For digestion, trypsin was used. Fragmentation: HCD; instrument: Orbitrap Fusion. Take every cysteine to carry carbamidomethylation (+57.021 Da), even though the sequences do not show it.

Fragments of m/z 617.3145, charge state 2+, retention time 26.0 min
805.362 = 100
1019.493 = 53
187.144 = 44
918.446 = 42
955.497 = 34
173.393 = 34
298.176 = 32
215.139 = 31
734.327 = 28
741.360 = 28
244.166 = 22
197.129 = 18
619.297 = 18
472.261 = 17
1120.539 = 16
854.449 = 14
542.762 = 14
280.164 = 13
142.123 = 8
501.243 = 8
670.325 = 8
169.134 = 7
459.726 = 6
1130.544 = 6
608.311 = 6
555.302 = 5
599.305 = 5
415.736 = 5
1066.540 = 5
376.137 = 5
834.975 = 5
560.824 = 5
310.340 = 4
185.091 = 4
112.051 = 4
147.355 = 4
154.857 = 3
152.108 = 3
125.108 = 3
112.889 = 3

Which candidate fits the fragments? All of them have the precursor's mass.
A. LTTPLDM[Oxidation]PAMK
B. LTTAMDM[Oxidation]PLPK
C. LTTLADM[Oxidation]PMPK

Option C: LTTLADM[Oxidation]PMPK.

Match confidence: 98%
Annotation: 805.362: y7 | 1019.493: y9 | 187.144: a2 | 918.446: y8 | 955.497: y9-CH4SO | 298.176: b3-H2O | 215.139: b2 | 734.327: y6 | 741.360: y7-CH4SO | 244.166: y2 | 197.129: b2-H2O | 619.297: y5 | 472.261: y4 | 1120.539: y10 | 854.449: y8-CH4SO | 501.243: y9-H2O²⁺ | 670.325: y6-CH4SO | 459.726: y8²⁺ | 608.311: parent-H2O²⁺ | 555.302: y5-CH4SO | 376.137: internal-M[Oxidation]PM